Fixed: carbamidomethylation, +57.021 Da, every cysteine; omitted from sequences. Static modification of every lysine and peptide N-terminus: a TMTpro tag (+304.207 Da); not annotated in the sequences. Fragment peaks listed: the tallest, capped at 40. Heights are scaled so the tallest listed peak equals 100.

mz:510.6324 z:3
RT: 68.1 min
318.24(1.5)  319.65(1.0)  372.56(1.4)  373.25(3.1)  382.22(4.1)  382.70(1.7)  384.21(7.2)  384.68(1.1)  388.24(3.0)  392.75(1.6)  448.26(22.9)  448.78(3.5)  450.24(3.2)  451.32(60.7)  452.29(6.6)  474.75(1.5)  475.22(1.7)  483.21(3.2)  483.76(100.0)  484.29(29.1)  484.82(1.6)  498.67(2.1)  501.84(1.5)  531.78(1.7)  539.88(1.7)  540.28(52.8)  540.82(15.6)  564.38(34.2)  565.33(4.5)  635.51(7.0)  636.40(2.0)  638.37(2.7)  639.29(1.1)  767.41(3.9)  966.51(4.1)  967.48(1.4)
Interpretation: DFAEQALK
Conf.: 98%
Modifications: only the fixed ones; Intensity explained: 80%; Bonds covered: 5 of 7; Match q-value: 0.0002; Organism: Streptomyces formicae; Neutral mass: 1528.875 Da
Matched peaks:
b6++ 483.76
y1 451.32
b7++ 540.28
y2 564.38
b5++ 448.26
b4++ 384.21
y3 635.51
y1 iso1 452.29
y2 iso1 565.33
b6 966.51
y4++ 382.22
b4 767.41
y4-H2O++ 373.25
b3 638.37
y3 iso1 636.40
b6 iso1 967.48
b3 iso1 639.29

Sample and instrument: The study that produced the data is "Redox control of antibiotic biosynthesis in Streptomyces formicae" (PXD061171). Derived from Streptomyces formicae. Sample conditions: material: whole-cell biomass; medium: SFM agar; time: 5 days growth. Digestion was done with trypsin. Precursors were fragmented using CID; instrument: Orbitrap Eclipse. MS2 resolution: low (0.5 m/z tolerance).